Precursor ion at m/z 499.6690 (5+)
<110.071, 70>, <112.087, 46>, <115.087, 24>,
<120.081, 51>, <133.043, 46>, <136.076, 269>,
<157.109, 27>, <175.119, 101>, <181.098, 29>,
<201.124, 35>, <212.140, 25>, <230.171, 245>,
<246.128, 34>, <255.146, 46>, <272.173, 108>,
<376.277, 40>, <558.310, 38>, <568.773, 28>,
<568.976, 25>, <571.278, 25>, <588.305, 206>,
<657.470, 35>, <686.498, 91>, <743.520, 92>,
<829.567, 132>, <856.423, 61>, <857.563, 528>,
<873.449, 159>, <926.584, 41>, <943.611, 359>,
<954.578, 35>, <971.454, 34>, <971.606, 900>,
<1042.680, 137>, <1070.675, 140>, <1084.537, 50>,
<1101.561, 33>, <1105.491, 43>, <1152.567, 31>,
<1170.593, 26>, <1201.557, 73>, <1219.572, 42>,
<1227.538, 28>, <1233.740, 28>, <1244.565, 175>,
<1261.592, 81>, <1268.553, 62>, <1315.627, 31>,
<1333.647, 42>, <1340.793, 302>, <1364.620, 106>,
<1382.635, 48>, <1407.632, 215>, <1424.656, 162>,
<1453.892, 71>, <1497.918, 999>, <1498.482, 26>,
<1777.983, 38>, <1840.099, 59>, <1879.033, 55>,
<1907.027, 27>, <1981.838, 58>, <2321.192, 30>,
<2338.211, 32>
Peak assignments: 175.12 y1 | 272.17 y2 | 588.31 y4 | 873.45 y6 | 1101.56 y8 | 1261.59 y9 | 1424.66 y10 | 686.50 b2 | 743.52 b3 | 857.56 b4 | 971.61 b5 | 1070.68 b6 | 1233.74 b7 | 1777.98 b11 | 1907.03 b12 | 157.11 y1-H2O | 255.15 y2-NH3 | 571.28 y4-NH3 | 856.42 y6-NH3 | 971.45 y7-NH3 | 1084.54 y8-NH3 | 1244.57 y9-NH3 | 1407.63 y10-NH3 | 954.58 b5-NH3 | 829.57 a4 | 943.61 a5 | 1042.68 a6 | 1879.03 a12 | 112.09 imm R-NH3 | 133.04 imm C(cam) | 136.08 imm Y | 230.17 tag ion
Potential peptides:
1. [TMT6plex]-VK[TMT6plex]GNNVYC[Carbamidomethyl]LDREC[Carbamidomethyl]RPR (confidence 99%)
Modified residues: a TMT 6/10/11-plex tag on the N-terminus, a TMT 6/10/11-plex tag on K2, carbamidomethylation on C8 and carbamidomethylation on C13 | Molecular formula: C99[13C]8H178N32[15N]2O30S2 | Monoisotopic mass: 2493.3099 Da | Backbone bonds with an ion: 12 of 15 | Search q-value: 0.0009 | Source protein: Coatomer subunit alpha (COPA, P53621) | Residues: 573-588 | Organism: Homo sapiens | Residues the ladder does not order: V1-K2, L9-D10, C13-R14

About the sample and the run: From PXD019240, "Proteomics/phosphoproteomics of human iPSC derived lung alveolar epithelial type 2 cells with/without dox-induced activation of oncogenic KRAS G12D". Source organism: Homo sapiens. Conditions of this sample: strain: iPSC line with NKX2-1 GFP and SFTPC tdTomato reporters; material: iPSC-derived alveolar epithelial type 2 cells; genotype: doxycycline-inducible KRAS G12D in AAVS1; extract: whole proteome; tmt mix: doxycycline vs vehicle. Digestion was done with trypsin. Instrument used: Q Exactive HF-X. Fragment peaks have been charge-reduced to 1+ wherever their charge could be determined.